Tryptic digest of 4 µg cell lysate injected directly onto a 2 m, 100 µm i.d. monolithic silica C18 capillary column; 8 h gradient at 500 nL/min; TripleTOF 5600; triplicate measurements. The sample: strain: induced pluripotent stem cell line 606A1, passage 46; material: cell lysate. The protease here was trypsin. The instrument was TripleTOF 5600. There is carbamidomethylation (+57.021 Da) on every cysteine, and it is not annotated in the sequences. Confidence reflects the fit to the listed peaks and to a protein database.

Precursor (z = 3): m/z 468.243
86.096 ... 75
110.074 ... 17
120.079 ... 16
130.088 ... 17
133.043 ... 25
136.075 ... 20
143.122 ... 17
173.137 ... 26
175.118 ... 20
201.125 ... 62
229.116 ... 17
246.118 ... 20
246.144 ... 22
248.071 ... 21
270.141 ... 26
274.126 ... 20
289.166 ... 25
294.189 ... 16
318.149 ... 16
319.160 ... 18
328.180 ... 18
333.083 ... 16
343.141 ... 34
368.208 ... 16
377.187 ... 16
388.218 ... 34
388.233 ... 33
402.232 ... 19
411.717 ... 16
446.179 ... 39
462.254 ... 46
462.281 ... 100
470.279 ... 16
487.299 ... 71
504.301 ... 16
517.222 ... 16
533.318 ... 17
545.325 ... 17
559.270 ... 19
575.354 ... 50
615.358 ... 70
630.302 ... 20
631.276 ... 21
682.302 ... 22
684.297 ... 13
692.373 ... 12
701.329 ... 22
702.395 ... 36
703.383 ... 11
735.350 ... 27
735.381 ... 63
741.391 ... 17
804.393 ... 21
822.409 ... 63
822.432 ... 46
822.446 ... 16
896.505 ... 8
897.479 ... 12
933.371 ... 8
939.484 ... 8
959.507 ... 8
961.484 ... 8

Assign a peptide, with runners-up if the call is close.
CGDLLAASQVVNR
Confidence: firm
Lower-ranked matches: -

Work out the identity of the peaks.
175.118 y1
289.166 y2
388.233 y3
487.299 y4
615.358 y5
702.395 y6
333.083 b3
446.179 b4
630.302 b6
701.329 b7
470.279 y4-NH3
133.043 a1
86.096 imm L/I

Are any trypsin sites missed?
No missed cleavages.

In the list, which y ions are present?
y1, y2, y3, y4, y5 and y6.

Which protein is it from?
Nuclear pore complex protein Nup93 (NUP93, Q8N1F7), residues 328 to 340.

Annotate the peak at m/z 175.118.
m/z 175.118 represents y1, namely the last residue (R), charge 1+.